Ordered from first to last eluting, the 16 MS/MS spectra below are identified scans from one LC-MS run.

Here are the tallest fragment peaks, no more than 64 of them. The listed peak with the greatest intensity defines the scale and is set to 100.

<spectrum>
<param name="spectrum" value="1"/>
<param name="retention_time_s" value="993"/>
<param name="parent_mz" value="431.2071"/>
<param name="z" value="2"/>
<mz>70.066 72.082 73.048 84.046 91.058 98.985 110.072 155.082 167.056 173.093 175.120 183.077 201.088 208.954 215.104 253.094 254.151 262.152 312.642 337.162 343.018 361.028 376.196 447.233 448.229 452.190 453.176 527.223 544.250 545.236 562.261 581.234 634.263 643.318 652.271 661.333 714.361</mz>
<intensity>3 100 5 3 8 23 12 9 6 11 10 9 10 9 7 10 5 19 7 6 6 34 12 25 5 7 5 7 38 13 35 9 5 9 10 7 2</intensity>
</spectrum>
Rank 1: AEVDASNR (very strong)
Elemental formula: C33H56N12O15; Precursor mass error: +1.0 ppm; Matched intensity: 58%; Bonds covered: 5 of 7
Peak labels: 72.082 -> Imm-V; 544.250 -> y5-H2O; 562.261 -> y5; 447.233 -> y4; 545.236 -> y5-NH3; 376.196 -> y3; 173.093 -> a2; 201.088 -> b2; 175.120 -> y1; 643.318 -> y6-H2O; 183.077 -> b2-H2O; 215.104 -> VD internal; 661.333 -> y6; 84.046 -> Imm-E-H2O

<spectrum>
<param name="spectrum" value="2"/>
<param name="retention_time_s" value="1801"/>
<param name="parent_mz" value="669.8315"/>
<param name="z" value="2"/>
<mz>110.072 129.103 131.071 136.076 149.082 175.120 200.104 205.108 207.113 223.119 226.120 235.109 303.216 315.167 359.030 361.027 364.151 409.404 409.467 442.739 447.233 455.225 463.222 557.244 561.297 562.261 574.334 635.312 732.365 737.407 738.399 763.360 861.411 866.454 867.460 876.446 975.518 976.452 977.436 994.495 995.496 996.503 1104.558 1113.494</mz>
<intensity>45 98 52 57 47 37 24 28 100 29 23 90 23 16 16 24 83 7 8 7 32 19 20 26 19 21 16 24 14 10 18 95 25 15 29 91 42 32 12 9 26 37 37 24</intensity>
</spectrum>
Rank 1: AYEVLSDEEKR (very strong)
Elemental formula: C57H91N15O22; Precursor mass error: +1.6 ppm; Matched intensity: 46%; Bonds covered: 7 of 10
Peak labels: 207.113 -> a2; 763.360 -> y6; 876.446 -> y7; 235.109 -> b2; 364.151 -> b3; 136.076 -> Imm-Y; 975.518 -> y8; 175.120 -> y1; 1104.558 -> y9; 303.216 -> y2; 463.222 -> b4; 561.297 -> y4

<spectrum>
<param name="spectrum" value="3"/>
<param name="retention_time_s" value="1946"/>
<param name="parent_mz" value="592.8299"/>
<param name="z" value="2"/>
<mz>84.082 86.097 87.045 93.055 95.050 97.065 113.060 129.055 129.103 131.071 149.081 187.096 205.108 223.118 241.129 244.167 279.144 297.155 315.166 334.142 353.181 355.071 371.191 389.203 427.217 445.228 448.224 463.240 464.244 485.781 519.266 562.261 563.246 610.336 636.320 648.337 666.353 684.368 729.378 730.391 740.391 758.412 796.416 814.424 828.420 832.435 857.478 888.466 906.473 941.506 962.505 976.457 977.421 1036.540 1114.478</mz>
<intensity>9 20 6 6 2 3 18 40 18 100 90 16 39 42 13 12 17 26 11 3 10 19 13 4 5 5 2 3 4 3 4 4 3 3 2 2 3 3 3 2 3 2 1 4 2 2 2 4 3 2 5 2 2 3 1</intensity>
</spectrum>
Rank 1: VDIKNEELPK (strong)
Elemental formula: C52H89N13O18; Precursor mass error: +0.3 ppm; Matched intensity: 11%; Bonds covered: 5 of 9
Peak labels: 86.097 -> Imm-L/I; 129.103 -> y1-H2O; 244.167 -> y2; 84.082 -> Imm-K-NH3; 485.781 -> y8^2+; 729.378 -> y6; 857.478 -> y7; 941.506 -> b8; 828.420 -> b7

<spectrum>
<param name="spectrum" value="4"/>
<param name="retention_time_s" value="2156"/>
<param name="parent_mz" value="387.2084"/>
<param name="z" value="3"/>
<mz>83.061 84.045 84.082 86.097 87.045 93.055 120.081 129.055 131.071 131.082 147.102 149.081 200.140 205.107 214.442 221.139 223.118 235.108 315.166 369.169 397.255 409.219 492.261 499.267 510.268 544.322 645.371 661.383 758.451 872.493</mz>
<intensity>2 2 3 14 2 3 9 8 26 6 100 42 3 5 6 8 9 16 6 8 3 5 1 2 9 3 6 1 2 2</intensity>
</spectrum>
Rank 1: ASENITFHIK (strong)
Elemental formula: C52H82N14O16; Precursor mass error: +0.0 ppm; Matched intensity: 16%; Bonds covered: 5 of 9
Peak labels: 86.097 -> Imm-L/I; 120.081 -> Imm-F; 645.371 -> y5; 131.082 -> a2; 544.322 -> y4; 397.255 -> y3; 84.082 -> Imm-K-NH3; 872.493 -> y7; 758.451 -> y6; 84.045 -> Imm-E-H2O; 492.261 -> y8-H2O^2+

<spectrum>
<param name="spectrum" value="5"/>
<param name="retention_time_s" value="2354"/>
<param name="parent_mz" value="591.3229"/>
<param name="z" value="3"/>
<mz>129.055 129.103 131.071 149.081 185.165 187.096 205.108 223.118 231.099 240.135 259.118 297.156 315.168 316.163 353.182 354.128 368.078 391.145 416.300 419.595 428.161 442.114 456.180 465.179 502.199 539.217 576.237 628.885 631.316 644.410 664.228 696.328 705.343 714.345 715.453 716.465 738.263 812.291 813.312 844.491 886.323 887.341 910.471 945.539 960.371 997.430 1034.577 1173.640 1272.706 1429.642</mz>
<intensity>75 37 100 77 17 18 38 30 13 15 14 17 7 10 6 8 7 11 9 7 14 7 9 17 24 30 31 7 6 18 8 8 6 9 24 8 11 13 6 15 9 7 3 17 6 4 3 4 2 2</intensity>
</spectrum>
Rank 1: EKQNVDITEADIIRK (strong)
Elemental formula: C75H130N22O27; Precursor mass error: -0.4 ppm; Matched intensity: 19%; Bonds covered: 7 of 14
Peak labels: 129.103 -> y1-H2O; 715.453 -> y6; 644.410 -> y5; 945.539 -> y8; 844.491 -> y7; 240.135 -> b2-H2O; 416.300 -> y3; 714.345 -> b6; 696.328 -> b6-H2O; 1173.640 -> y10; 910.471 -> b8-H2O

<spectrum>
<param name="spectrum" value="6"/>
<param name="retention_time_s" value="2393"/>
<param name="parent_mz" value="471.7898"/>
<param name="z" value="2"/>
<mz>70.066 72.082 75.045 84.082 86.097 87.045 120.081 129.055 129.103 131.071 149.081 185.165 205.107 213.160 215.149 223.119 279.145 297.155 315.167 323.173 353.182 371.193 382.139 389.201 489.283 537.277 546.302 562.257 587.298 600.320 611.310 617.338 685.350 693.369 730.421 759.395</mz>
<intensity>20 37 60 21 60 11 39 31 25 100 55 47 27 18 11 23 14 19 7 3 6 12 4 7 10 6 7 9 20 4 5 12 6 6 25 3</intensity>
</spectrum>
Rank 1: VILQNLSR (strong)
Elemental formula: C41H75N13O12; Precursor mass error: -0.8 ppm; Matched intensity: 31%; Bonds covered: 3 of 7
Peak labels: 86.097 -> Imm-L/I; 185.165 -> a2; 72.082 -> Imm-V; 730.421 -> y6; 297.155 -> NLS-H2O internal; 213.160 -> b2; 617.338 -> y5; 489.283 -> y4; 315.167 -> NLS internal; 600.320 -> y5-NH3

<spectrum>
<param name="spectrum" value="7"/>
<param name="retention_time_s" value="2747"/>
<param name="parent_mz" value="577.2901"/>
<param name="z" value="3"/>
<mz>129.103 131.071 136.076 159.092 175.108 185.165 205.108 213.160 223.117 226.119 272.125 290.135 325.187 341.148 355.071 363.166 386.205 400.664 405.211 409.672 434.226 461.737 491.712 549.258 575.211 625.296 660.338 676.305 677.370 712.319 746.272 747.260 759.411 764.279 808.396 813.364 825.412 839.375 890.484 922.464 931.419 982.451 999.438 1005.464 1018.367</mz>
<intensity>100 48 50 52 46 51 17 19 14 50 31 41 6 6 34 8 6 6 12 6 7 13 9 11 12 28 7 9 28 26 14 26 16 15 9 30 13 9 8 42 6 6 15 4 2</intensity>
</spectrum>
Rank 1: YKGTNLMPSIGYGSNK (strong)
Elemental formula: C76H120N20O24S; Precursor mass error: -1.2 ppm; Matched intensity: 31%; Bonds covered: 5 of 15
Peak labels: 129.103 -> y1-H2O; 136.076 -> Imm-Y; 922.464 -> y9; 625.296 -> y6; 677.370 -> b6; 825.412 -> y8; 461.737 -> y9^2+; 405.211 -> y4; 660.338 -> b6-NH3; 386.205 -> GTNL internal

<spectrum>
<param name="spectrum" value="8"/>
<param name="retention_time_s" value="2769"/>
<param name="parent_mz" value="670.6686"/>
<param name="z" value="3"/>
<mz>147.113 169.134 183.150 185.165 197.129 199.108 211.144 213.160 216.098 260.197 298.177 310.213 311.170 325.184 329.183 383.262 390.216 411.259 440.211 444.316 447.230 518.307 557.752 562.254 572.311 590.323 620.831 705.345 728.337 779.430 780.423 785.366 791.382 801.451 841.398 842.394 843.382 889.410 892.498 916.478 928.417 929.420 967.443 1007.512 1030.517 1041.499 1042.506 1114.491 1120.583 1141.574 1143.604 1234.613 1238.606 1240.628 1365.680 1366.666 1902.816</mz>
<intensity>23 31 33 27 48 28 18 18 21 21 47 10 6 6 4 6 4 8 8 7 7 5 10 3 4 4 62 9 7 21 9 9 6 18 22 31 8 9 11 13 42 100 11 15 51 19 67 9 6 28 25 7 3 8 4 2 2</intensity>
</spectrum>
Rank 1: NTLTTNMNLDSSSLTNRK (strong)
Elemental formula: C80H140N26O32S; Precursor mass error: -0.4 ppm; Matched intensity: 7%; Bonds covered: 6 of 17
Peak labels: 147.113 -> y1; 216.098 -> b2; 1007.512 -> y9; 311.170 -> b3-H2O; 518.307 -> y4; 329.183 -> b3; 1365.680 -> y12

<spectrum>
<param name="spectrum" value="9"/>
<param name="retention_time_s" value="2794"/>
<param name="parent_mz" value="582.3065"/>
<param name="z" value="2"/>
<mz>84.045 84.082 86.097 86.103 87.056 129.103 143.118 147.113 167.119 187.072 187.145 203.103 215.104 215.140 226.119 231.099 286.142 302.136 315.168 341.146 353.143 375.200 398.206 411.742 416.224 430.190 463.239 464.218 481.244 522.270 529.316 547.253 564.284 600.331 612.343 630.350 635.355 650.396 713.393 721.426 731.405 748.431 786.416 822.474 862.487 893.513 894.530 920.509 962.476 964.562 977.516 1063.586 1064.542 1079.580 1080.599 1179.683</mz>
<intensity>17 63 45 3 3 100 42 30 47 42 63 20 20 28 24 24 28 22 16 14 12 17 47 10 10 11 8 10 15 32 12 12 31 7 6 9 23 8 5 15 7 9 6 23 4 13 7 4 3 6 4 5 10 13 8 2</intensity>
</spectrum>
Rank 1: VSDNLIFNNK (very strong)
Elemental formula: C51H82N14O17; Precursor mass error: +0.2 ppm; Matched intensity: 33%; Bonds covered: 7 of 9
Peak labels: 129.103 -> y1-H2O; 84.082 -> Imm-K-NH3; 86.097 -> Imm-L/I; 522.270 -> y4; 147.113 -> y1; 635.355 -> y5; 302.136 -> b3; 375.200 -> y3; 1064.542 -> y9; 731.405 -> y6-NH3; 977.516 -> y8; 862.487 -> y7; 87.056 -> Imm-N

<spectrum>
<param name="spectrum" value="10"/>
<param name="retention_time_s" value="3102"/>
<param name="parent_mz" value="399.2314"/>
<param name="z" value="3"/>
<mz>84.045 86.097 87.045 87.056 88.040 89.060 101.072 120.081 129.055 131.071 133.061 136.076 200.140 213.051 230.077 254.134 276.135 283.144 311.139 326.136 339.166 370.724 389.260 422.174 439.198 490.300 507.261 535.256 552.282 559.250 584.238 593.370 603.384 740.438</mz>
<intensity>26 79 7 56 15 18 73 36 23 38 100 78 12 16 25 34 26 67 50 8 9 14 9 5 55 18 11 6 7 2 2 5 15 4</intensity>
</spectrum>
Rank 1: NLDIHLTTLR (strong)
Elemental formula: C52H90N16O16; Precursor mass error: +0.3 ppm; Matched intensity: 23%; Bonds covered: 3 of 9
Peak labels: 86.097 -> Imm-L/I; 87.056 -> a1; 490.300 -> y4; 603.384 -> y5; 88.040 -> Imm-D; 370.724 -> y6^2+; 200.140 -> a2; 326.136 -> b3-NH3; 740.438 -> y6

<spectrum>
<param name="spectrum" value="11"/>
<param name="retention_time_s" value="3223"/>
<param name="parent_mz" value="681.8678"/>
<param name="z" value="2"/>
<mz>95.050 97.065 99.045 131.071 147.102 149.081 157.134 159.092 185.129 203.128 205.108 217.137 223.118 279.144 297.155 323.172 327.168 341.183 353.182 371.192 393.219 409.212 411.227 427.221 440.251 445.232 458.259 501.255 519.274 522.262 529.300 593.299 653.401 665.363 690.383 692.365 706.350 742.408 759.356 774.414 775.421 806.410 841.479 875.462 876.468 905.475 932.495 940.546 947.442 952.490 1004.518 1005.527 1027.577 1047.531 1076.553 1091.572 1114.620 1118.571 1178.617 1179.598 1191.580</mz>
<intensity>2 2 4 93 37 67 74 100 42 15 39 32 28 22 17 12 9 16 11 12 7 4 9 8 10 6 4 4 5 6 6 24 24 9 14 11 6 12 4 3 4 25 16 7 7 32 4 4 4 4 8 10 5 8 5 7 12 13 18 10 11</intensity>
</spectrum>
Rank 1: AISSVVNVAEM(+15.99)VK (very strong)
Elemental formula: C58H103N15O20S; Precursor mass error: -1.0 ppm; Matched intensity: 32%; Bonds covered: 8 of 12
Peak labels: 157.134 -> a2; 185.129 -> b2; 905.475 -> y8; 806.410 -> y7; 593.299 -> y5; 1178.617 -> y11; 841.479 -> b9; 341.183 -> b4-H2O; 1114.620 -> y11-CH4SO; 742.408 -> y7-CH4SO; 692.365 -> y6; 440.251 -> b5-H2O; 393.219 -> y3; 1091.572 -> y10; 529.300 -> y5-CH4SO; 522.262 -> y4; 1027.577 -> y10-CH4SO; 940.546 -> y9-CH4SO; 458.259 -> b5

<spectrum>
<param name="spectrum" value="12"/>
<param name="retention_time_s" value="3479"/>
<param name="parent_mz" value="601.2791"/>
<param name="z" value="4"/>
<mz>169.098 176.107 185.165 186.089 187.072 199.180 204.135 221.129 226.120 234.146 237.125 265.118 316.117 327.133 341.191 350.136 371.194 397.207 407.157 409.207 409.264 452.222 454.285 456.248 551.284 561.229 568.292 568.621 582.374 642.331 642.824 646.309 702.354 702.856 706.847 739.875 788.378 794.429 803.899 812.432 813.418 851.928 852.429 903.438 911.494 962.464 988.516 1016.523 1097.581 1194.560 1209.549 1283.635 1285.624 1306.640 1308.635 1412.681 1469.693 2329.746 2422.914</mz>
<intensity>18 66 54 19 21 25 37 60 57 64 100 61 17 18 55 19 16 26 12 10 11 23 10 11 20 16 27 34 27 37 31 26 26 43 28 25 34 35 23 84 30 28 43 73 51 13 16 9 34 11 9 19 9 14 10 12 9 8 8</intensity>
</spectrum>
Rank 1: FTYADGATYEGEWVDDKIHGK (very strong)
Elemental formula: C109H152N26O36; Precursor mass error: +0.4 ppm; Matched intensity: 34%; Bonds covered: 10 of 20
Peak labels: 812.432 -> y7; 221.129 -> a2; 341.191 -> y3; 911.494 -> y8; 642.331 -> y11^2+; 204.135 -> y2; 794.429 -> y7-H2O; 1097.581 -> y9; 788.378 -> y13^2+; 706.847 -> y12^2+; 582.374 -> y5; 350.136 -> YAD internal; 1283.635 -> y11; 316.117 -> EGE internal; 1412.681 -> y12; 407.157 -> YADG internal; 456.248 -> y8^2+; 454.285 -> y4

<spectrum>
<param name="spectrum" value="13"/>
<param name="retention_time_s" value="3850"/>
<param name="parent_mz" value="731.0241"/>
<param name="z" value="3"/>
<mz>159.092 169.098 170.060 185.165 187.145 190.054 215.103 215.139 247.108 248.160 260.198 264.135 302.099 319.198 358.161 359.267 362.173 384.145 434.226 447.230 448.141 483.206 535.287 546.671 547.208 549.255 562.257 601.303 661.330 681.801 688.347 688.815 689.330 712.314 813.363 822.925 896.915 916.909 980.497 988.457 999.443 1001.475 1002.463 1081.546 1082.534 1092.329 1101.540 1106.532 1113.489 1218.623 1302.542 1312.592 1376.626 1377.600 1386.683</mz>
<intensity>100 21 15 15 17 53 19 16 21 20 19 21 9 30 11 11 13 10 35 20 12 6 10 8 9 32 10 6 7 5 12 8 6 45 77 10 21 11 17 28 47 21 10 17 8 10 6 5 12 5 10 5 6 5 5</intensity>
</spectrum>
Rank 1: (+42.01)-M(+15.99)EEVIKNAHTYDVEDVLK (strong)
Elemental formula: C95H151N23O34S; Precursor mass error: -0.4 ppm; Matched intensity: 16%; Bonds covered: 7 of 17
Peak labels: 190.054 -> b1; 260.198 -> y2; 1081.546 -> y9; 980.497 -> y8; 448.141 -> b3; 359.267 -> y3; 916.909 -> b15^2+; 384.145 -> b3-CH4SO; 547.208 -> b4

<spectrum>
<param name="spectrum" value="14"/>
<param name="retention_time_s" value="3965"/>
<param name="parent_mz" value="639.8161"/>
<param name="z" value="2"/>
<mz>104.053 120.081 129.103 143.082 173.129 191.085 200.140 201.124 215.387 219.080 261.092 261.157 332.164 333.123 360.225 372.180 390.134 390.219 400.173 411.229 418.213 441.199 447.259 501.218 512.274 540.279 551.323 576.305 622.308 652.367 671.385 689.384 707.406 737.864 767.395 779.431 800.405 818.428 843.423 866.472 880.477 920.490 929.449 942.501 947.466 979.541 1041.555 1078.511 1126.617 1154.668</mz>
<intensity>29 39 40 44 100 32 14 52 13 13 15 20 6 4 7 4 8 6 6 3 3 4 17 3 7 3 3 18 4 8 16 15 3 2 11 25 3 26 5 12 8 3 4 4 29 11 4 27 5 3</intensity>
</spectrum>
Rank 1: SLMEEIESVGGK (very strong)
Elemental formula: C53H91N13O21S; Precursor mass error: +0.3 ppm; Matched intensity: 56%; Bonds covered: 8 of 11
Peak labels: 173.129 -> a2; 201.124 -> b2; 129.103 -> y1-H2O; 104.053 -> Imm-M; 947.466 -> y9; 1078.511 -> y10; 818.428 -> y8; 261.157 -> y3; 576.305 -> y6; 447.259 -> y5; 689.384 -> y7; 261.092 -> ME internal; 390.134 -> MEE internal; 360.225 -> y4; 332.164 -> b3; 372.180 -> EEI internal; 501.218 -> EEIE internal

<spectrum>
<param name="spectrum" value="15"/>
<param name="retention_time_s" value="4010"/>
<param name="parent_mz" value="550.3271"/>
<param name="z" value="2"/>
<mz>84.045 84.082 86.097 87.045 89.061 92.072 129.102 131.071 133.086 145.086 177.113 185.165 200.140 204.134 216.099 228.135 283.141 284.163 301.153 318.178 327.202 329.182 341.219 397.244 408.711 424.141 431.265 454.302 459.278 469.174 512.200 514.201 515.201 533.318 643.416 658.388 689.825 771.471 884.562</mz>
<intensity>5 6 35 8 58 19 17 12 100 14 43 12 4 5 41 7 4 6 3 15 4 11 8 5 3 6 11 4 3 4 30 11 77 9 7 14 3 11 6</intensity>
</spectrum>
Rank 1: TNLLNLINGK (very strong)
Elemental formula: C48H86N14O15; Precursor mass error: -0.1 ppm; Matched intensity: 29%; Bonds covered: 6 of 9
Peak labels: 216.099 -> b2; 86.097 -> Imm-L/I; 129.102 -> y1-H2O; 318.178 -> y3; 658.388 -> y6; 771.471 -> y7; 329.182 -> b3; 431.265 -> y4; 341.219 -> NLL internal; 84.082 -> Imm-K-NH3; 884.562 -> y8; 204.134 -> y2; 454.302 -> LLNL internal; 301.153 -> y3-NH3

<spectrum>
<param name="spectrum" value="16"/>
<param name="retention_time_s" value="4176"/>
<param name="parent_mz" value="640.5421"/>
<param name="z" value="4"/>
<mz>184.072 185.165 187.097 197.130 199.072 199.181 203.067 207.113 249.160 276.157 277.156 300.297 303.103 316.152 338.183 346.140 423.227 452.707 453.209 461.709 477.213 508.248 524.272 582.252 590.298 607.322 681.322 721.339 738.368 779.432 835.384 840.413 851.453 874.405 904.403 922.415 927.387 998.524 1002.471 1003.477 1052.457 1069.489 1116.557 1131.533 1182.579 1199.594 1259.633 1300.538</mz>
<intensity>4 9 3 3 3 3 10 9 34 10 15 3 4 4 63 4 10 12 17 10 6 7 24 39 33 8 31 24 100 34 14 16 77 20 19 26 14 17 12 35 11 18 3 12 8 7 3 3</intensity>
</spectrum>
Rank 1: SDQSRLDSELKNMQDMVEDYR (strong)
Elemental formula: C103H167N31O41S2; Precursor mass error: +0.6 ppm; Matched intensity: 25%; Bonds covered: 9 of 20
Peak labels: 338.183 -> y2; 582.252 -> y4; 681.322 -> y5; 874.405 -> b15^2+; 453.209 -> y3; 927.387 -> y7; 1131.533 -> b10; 203.067 -> b2; 316.152 -> LDS internal; 1300.538 -> y10; 1259.633 -> b11
Looks chimeric with: KSM(+15.99)NIMNSFLVDTFEK [z=3] - 276.157 -> y2; 423.227 -> y3; 477.213 -> b4; 524.272 -> y4; 590.298 -> b5; 721.339 -> b6; 738.368 -> y6; 835.384 -> b7; 851.453 -> y7; 922.415 -> b8; 998.524 -> y8; 1069.489 -> b9; 1199.594 -> y10

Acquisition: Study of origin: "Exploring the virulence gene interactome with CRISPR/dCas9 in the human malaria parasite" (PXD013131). The specimen is from Plasmodium falciparum 3D7. The study identifies proteins associated with var virulence gene regulatory elements in Plasmodium falciparum by targeting a tagged, catalytically inactive Cas9 to var promoters or introns, cross-linking, and immunoprecipitating chromatin for label-free proteomics. A non-targeted dCas9 strain served as background control, with replicate immunoprecipitations per strain. Sample conditions: strain: 3D7. The enzyme used for digestion was trypsin. Measured on Q Exactive HF-X (HCD).